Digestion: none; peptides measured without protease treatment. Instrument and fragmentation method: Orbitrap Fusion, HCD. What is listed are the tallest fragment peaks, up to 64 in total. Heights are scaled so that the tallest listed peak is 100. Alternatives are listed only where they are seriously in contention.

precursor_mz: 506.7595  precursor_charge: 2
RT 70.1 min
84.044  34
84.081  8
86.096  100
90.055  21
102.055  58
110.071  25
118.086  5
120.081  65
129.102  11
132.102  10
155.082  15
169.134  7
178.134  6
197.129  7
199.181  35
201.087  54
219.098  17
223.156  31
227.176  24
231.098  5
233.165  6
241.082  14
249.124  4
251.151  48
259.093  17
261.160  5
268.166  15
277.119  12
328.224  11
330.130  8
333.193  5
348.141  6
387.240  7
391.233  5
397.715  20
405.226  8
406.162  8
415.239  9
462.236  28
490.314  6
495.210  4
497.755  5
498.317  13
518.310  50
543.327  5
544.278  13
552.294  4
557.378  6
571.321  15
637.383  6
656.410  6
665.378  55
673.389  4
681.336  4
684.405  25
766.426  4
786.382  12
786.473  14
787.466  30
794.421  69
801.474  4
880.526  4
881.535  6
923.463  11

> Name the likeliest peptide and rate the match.
HLPGLFEEA
Conf.: secure

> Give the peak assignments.
y1 90.055, y2 219.098, y3 348.141, y4 495.210, b2 251.151, b4 405.226, b5 518.310, b6 665.378, b6^2 333.193, b7 794.421, b7^2 397.715, b8 923.463, b8^2 462.236, y2-18 201.087, y3-18 330.130, a2 223.156, a5 490.314, a6 637.383, a7 766.426, parent-18^2 497.755, int PG 155.082, int EE-28 231.098, int LF-28 233.165, int EE-18 241.082, int FE-28 249.124, int EE 259.093, int LF 261.160, int LPG 268.166, int FE 277.119, int FEE 406.162, int PGLFE 544.278, E-18 immonium 84.044, L/I immonium 86.096, E immonium 102.055, H immonium 110.071, F immonium 120.081